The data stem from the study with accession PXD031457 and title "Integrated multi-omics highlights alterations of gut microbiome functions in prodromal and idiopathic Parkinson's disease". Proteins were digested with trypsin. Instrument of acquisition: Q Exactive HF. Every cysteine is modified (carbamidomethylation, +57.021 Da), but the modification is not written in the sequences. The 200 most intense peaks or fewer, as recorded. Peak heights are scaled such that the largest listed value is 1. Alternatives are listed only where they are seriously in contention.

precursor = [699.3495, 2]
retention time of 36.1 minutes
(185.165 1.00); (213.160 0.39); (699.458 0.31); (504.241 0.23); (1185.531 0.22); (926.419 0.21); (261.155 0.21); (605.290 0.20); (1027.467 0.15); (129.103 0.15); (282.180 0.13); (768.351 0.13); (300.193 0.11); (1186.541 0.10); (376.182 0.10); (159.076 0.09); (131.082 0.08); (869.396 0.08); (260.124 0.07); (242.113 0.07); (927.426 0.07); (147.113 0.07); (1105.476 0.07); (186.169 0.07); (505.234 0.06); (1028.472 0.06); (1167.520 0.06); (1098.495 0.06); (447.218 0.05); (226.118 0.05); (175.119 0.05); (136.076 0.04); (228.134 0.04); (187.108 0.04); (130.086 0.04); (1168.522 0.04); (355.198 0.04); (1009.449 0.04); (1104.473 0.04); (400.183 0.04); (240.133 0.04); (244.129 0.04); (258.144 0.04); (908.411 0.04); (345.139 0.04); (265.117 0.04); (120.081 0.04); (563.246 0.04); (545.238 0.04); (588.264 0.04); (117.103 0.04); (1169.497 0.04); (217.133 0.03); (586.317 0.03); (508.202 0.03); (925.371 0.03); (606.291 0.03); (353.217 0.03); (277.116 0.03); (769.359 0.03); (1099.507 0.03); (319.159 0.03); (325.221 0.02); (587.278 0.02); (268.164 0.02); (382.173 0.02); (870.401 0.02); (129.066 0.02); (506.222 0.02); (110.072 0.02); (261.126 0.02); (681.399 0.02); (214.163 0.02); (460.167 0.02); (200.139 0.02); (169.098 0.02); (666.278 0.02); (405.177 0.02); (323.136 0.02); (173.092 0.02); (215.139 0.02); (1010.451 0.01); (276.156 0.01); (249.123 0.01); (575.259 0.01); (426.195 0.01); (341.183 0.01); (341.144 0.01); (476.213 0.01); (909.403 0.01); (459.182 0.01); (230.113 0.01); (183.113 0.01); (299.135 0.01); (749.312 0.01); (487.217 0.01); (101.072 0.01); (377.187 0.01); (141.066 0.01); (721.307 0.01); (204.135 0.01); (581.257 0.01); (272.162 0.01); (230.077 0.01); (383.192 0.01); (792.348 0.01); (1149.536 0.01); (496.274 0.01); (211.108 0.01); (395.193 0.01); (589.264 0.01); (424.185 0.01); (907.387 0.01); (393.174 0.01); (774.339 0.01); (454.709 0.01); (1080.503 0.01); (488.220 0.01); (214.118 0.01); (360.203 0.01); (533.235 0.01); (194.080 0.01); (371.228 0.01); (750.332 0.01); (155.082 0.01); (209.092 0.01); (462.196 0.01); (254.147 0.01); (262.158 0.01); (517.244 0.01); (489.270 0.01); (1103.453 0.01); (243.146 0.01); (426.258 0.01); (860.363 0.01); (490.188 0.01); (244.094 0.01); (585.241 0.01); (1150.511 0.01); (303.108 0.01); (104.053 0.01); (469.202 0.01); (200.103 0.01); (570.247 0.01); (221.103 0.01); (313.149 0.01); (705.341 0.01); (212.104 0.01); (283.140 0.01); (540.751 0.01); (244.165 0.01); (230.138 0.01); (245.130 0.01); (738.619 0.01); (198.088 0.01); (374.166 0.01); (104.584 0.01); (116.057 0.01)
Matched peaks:
m/z 147.11: y(1)
m/z 261.16: y(2)
m/z 376.18: y(3)
m/z 447.22: y(4)
m/z 504.24: y(5)
m/z 605.29: y(6)
m/z 768.35: y(7)
m/z 869.40: y(8)
m/z 926.42: y(9)
m/z 1027.47: y(10)
m/z 1098.50: y(11)
m/z 1185.53: y(12)
m/z 213.16: b(2)
m/z 300.19: b(3)
m/z 371.23: b(4)
m/z 129.10: y(1)-H2O
m/z 130.09: y(1)-NH3
m/z 243.15: y(2)-H2O
m/z 244.13: y(2)-NH3
m/z 487.22: y(5)-NH3
m/z 587.28: y(6)-H2O
m/z 588.26: y(6)-NH3
m/z 426.20: y(8)-H2O²⁺
m/z 908.41: y(9)-H2O
m/z 454.71: y(9)-H2O²⁺
m/z 1009.45: y(10)-H2O
m/z 505.23: y(10)-H2O²⁺
m/z 1080.50: y(11)-H2O
m/z 540.75: y(11)-H2O²⁺
m/z 1167.52: y(12)-H2O
m/z 282.18: b(3)-H2O
m/z 353.22: b(4)-H2O
m/z 185.17: a(2)
m/z 101.07: int GA-CO
m/z 129.07: int GA
m/z 131.08: int SA-CO
m/z 141.07: int SA-H2O
m/z 155.08: int AT-H2O
m/z 159.08: int SA
m/z 169.10: int VS-H2O
m/z 173.09: int AT
m/z 187.11: int VS
m/z 212.10: int ATG-H2O
m/z 230.08: int DN
m/z 230.11: int ATG
m/z 240.13: int VSA-H2O
m/z 242.11: int SAT-H2O
m/z 244.09: int GAD
m/z 258.14: int VSA
m/z 260.12: int SAT
m/z 265.12: int TY
m/z 345.14: int TGAD
m/z 393.17: int YTGA
m/z 136.08: Imm-Y
m/z 186.17: a(2)+i
m/z 214.16: b(2)+i
m/z 245.13: y(2)-NH3+i
m/z 261.13: int SAT+i
m/z 262.16: y(2)+i
m/z 377.19: y(3)+i
m/z 589.26: y(6)-NH3+i
m/z 606.29: y(6)+i
m/z 769.36: y(7)+i
m/z 870.40: y(8)+i
m/z 927.43: y(9)+i
m/z 1010.45: y(10)-H2O+i
m/z 1028.47: y(10)+i
m/z 1099.51: y(11)+i
m/z 1168.52: y(12)-H2O+i
m/z 1186.54: y(12)+i
Match: LVSATGTYTGADNK (prob. 99%)
Cleavages seen: 12 of 13
Measured neutral mass: 1396.684 Da
Residues whose order the peaks leave open: L1-V2